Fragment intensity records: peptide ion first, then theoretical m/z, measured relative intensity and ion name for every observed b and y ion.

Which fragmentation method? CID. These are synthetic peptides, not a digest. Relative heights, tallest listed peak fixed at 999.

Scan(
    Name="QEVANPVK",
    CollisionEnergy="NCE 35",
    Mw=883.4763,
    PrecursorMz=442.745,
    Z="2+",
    data=[(147.113, 93, "y1"), (229.142, 1, "y4++"), (246.181, 19, "y2"), (258.108, 90, "b2"), (314.195, 192, "y6++"), (343.234, 999, "y3"), (357.177, 36, "b3"), (378.716, 3, "y7++"), (428.214, 6, "b4"), (457.277, 458, "y4"), (528.314, 550, "y5"), (542.257, 11, "b5"), (627.382, 278, "y6"), (639.310, 1, "b6"), (738.378, 20, "b7"), (756.425, 13, "y7")]
)

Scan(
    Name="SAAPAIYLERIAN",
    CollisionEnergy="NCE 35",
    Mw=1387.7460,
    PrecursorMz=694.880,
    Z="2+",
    data=[(204.098, 22, "y2"), (230.114, 14, "b3"), (317.182, 30, "y3"), (327.166, 4, "b4"), (358.208, 1, "y6++"), (398.203, 28, "b5"), (473.283, 95, "y4"), (496.282, 3, "y8++"), (511.287, 160, "b6"), (536.793, 179, "b10++"), (580.327, 999, "y10++"), (593.335, 284, "b11++"), (602.326, 136, "y5"), (615.846, 294, "y11++"), (628.854, 612, "b12++"), (651.364, 5, "y12++"), (674.351, 80, "b7"), (715.410, 122, "y6"), (787.435, 57, "b8"), (878.473, 305, "y7"), (916.477, 70, "b9"), (991.557, 62, "y8"), (1062.594, 15, "y9"), (1072.579, 117, "b10"), (1159.647, 84, "y10"), (1185.663, 244, "b11"), (1230.684, 12, "y11"), (1256.700, 92, "b12")]
)

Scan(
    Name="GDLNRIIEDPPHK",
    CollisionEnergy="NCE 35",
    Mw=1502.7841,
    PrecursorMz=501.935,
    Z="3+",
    data=[(147.113, 11, "y1"), (173.056, 44, "b2"), (191.116, 3, "y3++"), (239.642, 581, "y4++"), (278.646, 17, "b5++"), (284.172, 33, "y2"), (286.140, 25, "b3"), (297.156, 54, "y5++"), (335.188, 134, "b6++"), (361.677, 53, "y6++"), (381.224, 73, "y3"), (391.730, 137, "b7++"), (400.183, 49, "b4"), (418.219, 96, "y7++"), (456.251, 103, "b8++"), (474.761, 29, "y8++"), (478.277, 999, "y4"), (513.764, 58, "b9++"), (552.812, 58, "y9++"), (556.284, 143, "b5"), (562.291, 11, "b10++"), (593.304, 195, "y5"), (609.833, 331, "y10++"), (610.817, 39, "b11++"), (666.375, 450, "y11++"), (669.368, 375, "b6"), (679.347, 148, "b12++"), (722.347, 523, "y6"), (782.452, 179, "b7"), (835.431, 164, "y7"), (911.495, 43, "b8"), (948.515, 8, "y8"), (1026.521, 315, "b9"), (1123.574, 1, "b10"), (1218.659, 1, "y10")]
)

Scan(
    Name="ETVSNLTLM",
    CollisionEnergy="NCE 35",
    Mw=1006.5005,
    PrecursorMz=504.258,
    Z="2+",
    data=[(150.058, 262, "y1"), (231.098, 30, "b2"), (263.142, 405, "y2"), (330.166, 19, "b3"), (364.190, 428, "y3"), (417.198, 67, "b4"), (477.274, 182, "y4"), (531.241, 142, "b5"), (644.325, 464, "b6"), (678.349, 75, "y6"), (745.373, 390, "b7"), (777.417, 26, "y7"), (858.457, 999, "b8"), (878.465, 4, "y8")]
)

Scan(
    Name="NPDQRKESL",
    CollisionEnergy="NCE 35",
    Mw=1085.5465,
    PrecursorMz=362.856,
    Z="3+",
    data=[(132.102, 27, "y1"), (212.103, 65, "b2"), (219.134, 22, "y2"), (238.639, 1, "y4++"), (306.148, 4, "b5++"), (316.690, 36, "y5++"), (327.130, 313, "b3"), (348.177, 3, "y3"), (370.196, 1, "b6++"), (380.719, 999, "y6++"), (434.717, 59, "b7++"), (438.233, 88, "y7++"), (476.271, 7, "y4"), (478.233, 73, "b8++"), (486.759, 815, "y8++"), (611.290, 1, "b5"), (760.431, 1, "y6"), (875.458, 1, "y7")]
)